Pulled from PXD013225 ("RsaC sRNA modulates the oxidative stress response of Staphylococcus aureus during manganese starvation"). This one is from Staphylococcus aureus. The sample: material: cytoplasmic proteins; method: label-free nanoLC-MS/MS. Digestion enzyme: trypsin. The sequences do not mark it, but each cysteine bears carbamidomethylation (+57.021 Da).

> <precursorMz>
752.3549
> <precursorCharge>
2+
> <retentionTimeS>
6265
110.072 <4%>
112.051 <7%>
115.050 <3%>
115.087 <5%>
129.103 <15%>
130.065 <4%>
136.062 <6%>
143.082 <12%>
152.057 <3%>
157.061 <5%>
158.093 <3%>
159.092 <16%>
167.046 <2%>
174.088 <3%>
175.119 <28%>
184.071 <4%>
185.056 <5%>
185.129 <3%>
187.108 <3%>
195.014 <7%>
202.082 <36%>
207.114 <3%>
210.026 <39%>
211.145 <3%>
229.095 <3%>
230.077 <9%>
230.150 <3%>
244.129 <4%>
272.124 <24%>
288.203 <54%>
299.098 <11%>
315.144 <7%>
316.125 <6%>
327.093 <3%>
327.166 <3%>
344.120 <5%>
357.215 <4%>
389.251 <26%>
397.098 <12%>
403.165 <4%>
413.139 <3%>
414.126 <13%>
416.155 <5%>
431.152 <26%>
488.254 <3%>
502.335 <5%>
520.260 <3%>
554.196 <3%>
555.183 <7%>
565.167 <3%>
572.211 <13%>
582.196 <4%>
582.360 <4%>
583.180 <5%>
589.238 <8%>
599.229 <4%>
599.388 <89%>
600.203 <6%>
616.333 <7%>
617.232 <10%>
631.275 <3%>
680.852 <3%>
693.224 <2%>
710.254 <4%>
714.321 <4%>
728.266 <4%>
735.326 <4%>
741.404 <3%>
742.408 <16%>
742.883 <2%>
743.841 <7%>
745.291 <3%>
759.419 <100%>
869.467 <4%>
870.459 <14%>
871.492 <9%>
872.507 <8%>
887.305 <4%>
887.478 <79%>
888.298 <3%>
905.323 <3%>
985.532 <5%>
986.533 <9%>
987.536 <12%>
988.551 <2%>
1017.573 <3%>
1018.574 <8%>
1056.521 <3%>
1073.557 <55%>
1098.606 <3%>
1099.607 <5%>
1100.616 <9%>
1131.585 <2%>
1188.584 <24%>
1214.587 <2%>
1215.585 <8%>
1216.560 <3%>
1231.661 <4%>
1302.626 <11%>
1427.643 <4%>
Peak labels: 175.119 y1 +R, 288.203 y2 +I, 389.251 y3 +T, 502.335 y4 +L, 599.388 y5 +P, 759.419 y6 +C, 887.478 y7 +Q, 1073.557 y8 +W, 1188.584 y9 +D, 1302.626 y10 +N, 202.082 b2 +SN, 316.125 b3 +N, 431.152 b4 +D, 617.232 b5 +W, 745.291 b6 +Q, 905.323 b7 +C, 158.093 y1-NH3, 582.360 y5-NH3, 741.404 y6-H2O, 869.467 y7-H2O, 1056.521 y8-NH3, 184.071 b2-H2O, 185.056 b2-NH3, 299.098 b3-NH3, 413.139 b4-H2O, 414.126 b4-NH3, 600.203 b5-NH3, 728.266 b6-NH3, 887.305 b7-H2O, 888.298 b7-NH3, 174.088 a2, 589.238 a5, 743.841 precursor-NH3 2+, 211.145 PL internal, 229.095 NN internal, 230.077 ND internal, 315.144 WQ internal, 344.120 NND internal, 416.155 NDW internal, 159.092 imm W
Candidate peptides:
- SNNDWQCPLTIR: 0.99
Elemental formula: C63H98N20O21S | Calculated monoisotopic mass: 1502.6936 Da | Precursor error: +1.1 ppm | Share of listed intensity explained: 65% | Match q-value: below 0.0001 | Measured neutral mass: 1502.695 Da | Order taken from the database: S1-N2
Probably mixed in: AAEMLDKPIEDLR (2+, m/z 750.89): 143.082 b2, 272.124 b3, 403.165 b4, 631.275 b6, 742.408 y6, 985.532 y8